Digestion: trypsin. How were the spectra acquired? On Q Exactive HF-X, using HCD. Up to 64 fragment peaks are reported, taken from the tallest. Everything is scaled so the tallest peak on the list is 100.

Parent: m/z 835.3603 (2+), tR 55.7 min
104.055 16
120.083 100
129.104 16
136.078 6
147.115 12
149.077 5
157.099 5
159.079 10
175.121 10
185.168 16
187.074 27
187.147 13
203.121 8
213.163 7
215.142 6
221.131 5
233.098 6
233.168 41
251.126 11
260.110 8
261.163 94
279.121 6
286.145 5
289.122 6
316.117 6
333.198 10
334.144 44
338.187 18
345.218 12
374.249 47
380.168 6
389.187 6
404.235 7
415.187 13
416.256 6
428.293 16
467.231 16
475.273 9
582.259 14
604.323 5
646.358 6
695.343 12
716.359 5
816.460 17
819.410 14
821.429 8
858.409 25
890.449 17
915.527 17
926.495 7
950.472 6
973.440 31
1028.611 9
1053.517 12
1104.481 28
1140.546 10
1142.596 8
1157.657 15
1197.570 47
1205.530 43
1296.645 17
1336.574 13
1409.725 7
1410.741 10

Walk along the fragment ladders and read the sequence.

The precursor at m/z 835.3603, charge 2+, has a neutral mass of 1668.706 Da.

y series (read from the C-terminus; start 19.018, water plus a proton):
y1 175.121: +156.103 = R
y2 338.187: +163.066 = Y
y3 467.231: +129.044 = E
y4 582.259: +115.028 = D
y5 695.343: +113.084 = L/I
y6 858.409: +163.066 = Y
y7 973.440: +115.031 = D
y8 1104.481: +131.041 = M
y9 1205.530: +101.049 = T
y10 1336.574: +131.044 = M
Whole peptide (MH+) minus the last y ion: 333.14 = a gap (could be F + W, in either order)

b ions, from the N-terminus, starting at a proton (1.007):
b(n) 187.074: +186.067 = a gap (could be W, or A + D, or E + G, in either order)
b(n) 334.144: +147.070 = F

These singly charged ions give only part of the sequence: {186.067}FMTMDYLDEYR. Mass does not tell L from I, so L stands for either.

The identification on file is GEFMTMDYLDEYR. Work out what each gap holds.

186.067 = GE (calculated 186.064)
The peptide's calculated mass is 1668.680 Da.

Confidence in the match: very high, 99%
Annotation:
104.055 immonium M
120.083 immonium F
136.078 immonium Y
159.079 a2
175.121 y1
187.074 b2
334.144 b3
338.187 y2
380.168 int. FMT
467.231 y3
582.259 y4
695.343 y5
858.409 y6
973.440 y7
1104.481 y8
1205.530 y9
1336.574 y10
Further peaks fit a co-eluting peptide: VGEEVEIVGITEAPTK, 2+, precursor 835.95. Ions: y1 147.115, b2 157.099, b3 286.145, y3 345.218, b4 415.187, y4 416.256, y8 816.460, y9 915.527, y10 1028.611, y11 1157.657